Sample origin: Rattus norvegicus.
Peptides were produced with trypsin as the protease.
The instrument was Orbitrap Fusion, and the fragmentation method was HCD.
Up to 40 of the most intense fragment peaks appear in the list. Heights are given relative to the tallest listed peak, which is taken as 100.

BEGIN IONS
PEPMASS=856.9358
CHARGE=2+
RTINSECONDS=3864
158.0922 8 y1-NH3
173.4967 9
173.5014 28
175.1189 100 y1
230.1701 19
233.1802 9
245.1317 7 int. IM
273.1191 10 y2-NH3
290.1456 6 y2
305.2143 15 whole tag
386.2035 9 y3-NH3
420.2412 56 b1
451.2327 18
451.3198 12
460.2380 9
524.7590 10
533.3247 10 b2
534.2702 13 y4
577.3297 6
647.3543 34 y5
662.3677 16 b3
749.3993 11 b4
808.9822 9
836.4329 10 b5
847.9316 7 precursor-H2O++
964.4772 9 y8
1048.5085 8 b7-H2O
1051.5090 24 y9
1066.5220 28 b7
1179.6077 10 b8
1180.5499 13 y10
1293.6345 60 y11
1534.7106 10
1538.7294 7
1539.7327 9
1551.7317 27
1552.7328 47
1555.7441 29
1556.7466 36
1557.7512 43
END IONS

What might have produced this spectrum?
[+304.2071]-DIESSTEIMLDR (prob. 99%)

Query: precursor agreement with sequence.
m/z (calc) = 856.9384; error = -3.1 ppm.

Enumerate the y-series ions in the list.
y1, y2, y4, y5, y8, y9, y10 and y11.

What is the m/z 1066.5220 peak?
Identity of m/z 1066.5220: b7 - the first 7 residues (DIESSTE), charge 1+.